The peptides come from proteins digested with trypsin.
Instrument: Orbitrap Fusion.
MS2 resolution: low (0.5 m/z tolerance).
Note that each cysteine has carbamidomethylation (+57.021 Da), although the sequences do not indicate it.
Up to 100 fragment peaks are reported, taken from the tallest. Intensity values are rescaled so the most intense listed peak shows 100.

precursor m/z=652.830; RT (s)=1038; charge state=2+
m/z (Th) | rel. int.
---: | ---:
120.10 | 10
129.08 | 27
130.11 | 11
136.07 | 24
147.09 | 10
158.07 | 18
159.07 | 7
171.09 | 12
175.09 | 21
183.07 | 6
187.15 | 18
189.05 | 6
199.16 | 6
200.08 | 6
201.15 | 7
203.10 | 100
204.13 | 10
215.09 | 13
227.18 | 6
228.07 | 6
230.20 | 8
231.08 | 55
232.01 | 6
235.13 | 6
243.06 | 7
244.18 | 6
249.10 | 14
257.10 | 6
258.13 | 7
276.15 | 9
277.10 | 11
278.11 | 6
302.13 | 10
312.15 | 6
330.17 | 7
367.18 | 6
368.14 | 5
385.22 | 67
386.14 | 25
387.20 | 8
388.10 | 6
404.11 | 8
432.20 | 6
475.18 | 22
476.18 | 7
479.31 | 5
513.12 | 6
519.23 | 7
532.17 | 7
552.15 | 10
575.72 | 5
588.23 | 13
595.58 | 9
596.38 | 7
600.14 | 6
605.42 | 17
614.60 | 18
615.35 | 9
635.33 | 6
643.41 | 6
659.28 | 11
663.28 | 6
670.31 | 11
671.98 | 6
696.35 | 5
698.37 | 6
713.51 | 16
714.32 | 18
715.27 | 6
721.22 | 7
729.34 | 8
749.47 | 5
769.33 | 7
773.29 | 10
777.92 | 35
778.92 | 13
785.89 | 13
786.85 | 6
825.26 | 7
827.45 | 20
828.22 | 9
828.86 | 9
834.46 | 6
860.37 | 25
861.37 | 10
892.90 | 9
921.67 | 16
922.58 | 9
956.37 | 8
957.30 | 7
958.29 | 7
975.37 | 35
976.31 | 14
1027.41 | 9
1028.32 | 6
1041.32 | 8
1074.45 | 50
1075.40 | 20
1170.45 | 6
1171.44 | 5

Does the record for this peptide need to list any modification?
None.

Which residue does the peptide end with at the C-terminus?
Lysine, symbol K.

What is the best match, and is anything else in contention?
MVVDSNALAQEK
Reliability: 99%
Other possibilities: none close

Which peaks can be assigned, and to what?
y1-H2O at 129.08, y1 at 147.09, a2 at 203.10, b2 at 231.08, y2-H2O at 258.13, y2 at 276.15, a3 at 302.13, b3-H2O at 312.15, y3 at 404.11, y4 at 475.18, y4 isotope at 476.18, b5 at 532.17, y5 at 588.23, y6 at 659.28, y7 at 773.29, y8 at 860.37, y8 isotope at 861.37, y9 at 975.37, y9 isotope at 976.31, y10 at 1074.45, y10 isotope at 1075.40

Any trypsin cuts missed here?
None present.

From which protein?
Protein mini spindles (msps, Q9VEZ3, Drosophila melanogaster), residues 56 to 67 (shared; other genes: 1).

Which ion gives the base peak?
m/z 203.10 is assigned as a2, that is, the first 2 residues (MV), charge 1+, minus CO.

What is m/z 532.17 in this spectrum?
What appears at m/z 532.17 is b5, namely the first 5 residues (MVVDS), charge 1+.